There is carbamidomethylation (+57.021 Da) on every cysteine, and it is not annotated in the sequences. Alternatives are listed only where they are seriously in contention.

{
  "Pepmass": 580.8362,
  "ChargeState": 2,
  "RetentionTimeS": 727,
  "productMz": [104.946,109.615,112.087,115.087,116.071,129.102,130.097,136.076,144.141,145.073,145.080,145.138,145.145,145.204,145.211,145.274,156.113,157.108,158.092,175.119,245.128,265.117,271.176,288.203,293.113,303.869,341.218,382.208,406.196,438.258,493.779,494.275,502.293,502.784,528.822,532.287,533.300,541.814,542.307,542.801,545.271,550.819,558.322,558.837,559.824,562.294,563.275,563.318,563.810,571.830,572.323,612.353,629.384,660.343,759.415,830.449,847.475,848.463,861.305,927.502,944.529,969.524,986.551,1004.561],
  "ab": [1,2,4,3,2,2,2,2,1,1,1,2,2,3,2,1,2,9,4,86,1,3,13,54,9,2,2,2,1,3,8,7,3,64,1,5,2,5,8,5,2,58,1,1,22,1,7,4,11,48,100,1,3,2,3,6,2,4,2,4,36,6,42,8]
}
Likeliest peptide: RFVEQVARR
Confidence in the match: secure
Mods: none
Elemental formula: C50H85N19O13
Monoisotopic mass: 1159.6574 Da
Matched intensity: 58%
Bonds covered: 6 of 8
Neutral mass: 1159.658 Da
Order not fixed by the main ion series: F2-E4
What each peak is:
175.12: y1
629.38: y5
1004.56: y8
502.78: y8^2
532.29: b4
660.34: b5
759.42: b6
830.45: b7
986.55: b8
493.78: b8^2
157.11: y1-18
158.09: y1-17
612.35: y5-17
494.28: y8-17^2
969.52: b8-17
571.83: prec-18^2
572.32: prec-17^2
112.09: imm R-17

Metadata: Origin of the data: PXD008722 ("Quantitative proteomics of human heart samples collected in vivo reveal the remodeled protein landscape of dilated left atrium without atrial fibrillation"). Organism(s): Homo sapiens. The sample: material: right atrium biopsy; clinical group: mitral valve regurgitation; fraction: 1. Proteins were cut into peptides with trypsin. Instrument and fragmentation method: Q Exactive, HCD.